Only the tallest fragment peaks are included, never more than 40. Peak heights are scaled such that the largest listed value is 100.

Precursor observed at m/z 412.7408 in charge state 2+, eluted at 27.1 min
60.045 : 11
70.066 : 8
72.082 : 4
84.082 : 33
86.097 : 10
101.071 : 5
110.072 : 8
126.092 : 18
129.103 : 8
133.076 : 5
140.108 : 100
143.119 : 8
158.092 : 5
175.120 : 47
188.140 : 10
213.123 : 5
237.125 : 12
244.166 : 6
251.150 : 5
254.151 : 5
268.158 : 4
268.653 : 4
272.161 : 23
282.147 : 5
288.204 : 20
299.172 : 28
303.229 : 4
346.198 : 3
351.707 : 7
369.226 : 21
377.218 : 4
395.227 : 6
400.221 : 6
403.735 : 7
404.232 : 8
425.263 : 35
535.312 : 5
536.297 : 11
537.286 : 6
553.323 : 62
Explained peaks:
175.120 → y1
288.204 → y2
425.263 → y3
553.323 → y5
272.161 → b2
400.221 → b4
537.286 → b5
158.092 → y1-NH3
536.297 → y5-NH3
268.653 → y5-NH3 2+
254.151 → b2-H2O
244.166 → a2
403.735 → p-H2O 2+
404.232 → p-NH3 2+
251.150 → internal-HL
60.045 → S immonium
86.097 → L/I immonium
110.072 → H immonium
ID: K(+56.03)SGAHLR (0.70); alternatively (+56.03)-KSGAHLR (0.10); alternatively SK(+56.03)GAHLR (0.05)
Measured neutral mass: 823.467 Da

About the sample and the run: Species sampled: Homo sapiens. Sample conditions: strain: U2OS; material: cells (histone gel bands from total extract). Cleaved with trypsin. Recorded with HCD fragmentation (instrument: Q Exactive HF).